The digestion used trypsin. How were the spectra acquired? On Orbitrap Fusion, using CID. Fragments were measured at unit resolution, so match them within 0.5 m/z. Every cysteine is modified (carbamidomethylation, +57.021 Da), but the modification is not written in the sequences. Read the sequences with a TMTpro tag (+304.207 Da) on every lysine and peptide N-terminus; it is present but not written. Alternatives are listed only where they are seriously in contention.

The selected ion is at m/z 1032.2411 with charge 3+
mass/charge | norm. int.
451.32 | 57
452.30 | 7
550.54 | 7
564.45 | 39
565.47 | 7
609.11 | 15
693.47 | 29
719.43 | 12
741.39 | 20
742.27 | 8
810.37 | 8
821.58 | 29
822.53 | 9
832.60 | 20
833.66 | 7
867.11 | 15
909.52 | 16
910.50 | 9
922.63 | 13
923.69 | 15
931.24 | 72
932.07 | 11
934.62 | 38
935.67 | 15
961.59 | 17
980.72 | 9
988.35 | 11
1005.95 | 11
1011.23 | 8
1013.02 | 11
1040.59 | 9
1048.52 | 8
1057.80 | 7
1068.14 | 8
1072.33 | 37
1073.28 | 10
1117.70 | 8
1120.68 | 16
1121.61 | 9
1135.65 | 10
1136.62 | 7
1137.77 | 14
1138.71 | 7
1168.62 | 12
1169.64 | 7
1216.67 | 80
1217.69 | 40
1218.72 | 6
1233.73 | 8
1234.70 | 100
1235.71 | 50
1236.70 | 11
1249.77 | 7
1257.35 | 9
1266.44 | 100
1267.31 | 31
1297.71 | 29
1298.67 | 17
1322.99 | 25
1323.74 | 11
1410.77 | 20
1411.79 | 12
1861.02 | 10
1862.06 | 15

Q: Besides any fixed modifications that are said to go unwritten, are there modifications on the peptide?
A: Negative.

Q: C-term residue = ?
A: K (lysine).

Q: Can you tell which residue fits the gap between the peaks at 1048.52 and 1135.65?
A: The difference is 87.13, which corresponds to serine (S), residue mass 87.03.

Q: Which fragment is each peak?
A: 451.32 y1 | 452.30 y1+i | 564.45 y2 | 565.47 y2+i | 693.47 y3 | 719.43 b4 | 810.37 b12(2+) | 821.58 y4 | 822.53 y4+i | 832.60 b5 | 833.66 b5+i | 867.11 b13(2+) | 923.69 b14(2+) | 931.24 y13(2+) | 934.62 y5 | 935.67 y5+i | 961.59 b6 | 980.72 y14(2+) | 988.35 b15(2+) | 1048.52 b7 | 1072.33 b17-H2O(2+) | 1117.70 b8-H2O | 1120.68 y7 | 1121.61 y7+i | 1135.65 b8 | 1136.62 b8+i | 1137.77 b18(2+) | 1216.67 b9-H2O | 1217.69 b9-H2O+i | 1234.70 b9 | 1235.71 b9+i | 1249.77 y8 | 1257.35 b20-H2O(2+) | 1266.44 b20(2+) | 1322.99 b21(2+) or y21-NH3(2+) | 1861.02 y13 | 1862.06 y13+i

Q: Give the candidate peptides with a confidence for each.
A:
1) EITAIESSVPCQLLESVLQELK | confident

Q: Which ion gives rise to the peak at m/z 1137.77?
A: The m/z 1137.77 peak is b18(2+), meaning the first 18 residues (EITAIESSVPCQLLESVL), charge 2+.

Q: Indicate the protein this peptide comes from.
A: Nuclear pore complex protein Nup155 (NUP155, O75694), residues 694 to 715.

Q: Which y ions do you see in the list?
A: y1, y2, y3, y4, y5, y7, y8, y13 and y14.

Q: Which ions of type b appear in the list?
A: b4, b5, b6, b7, b8, b9, b12, b13, b14, b15, b18 and b20.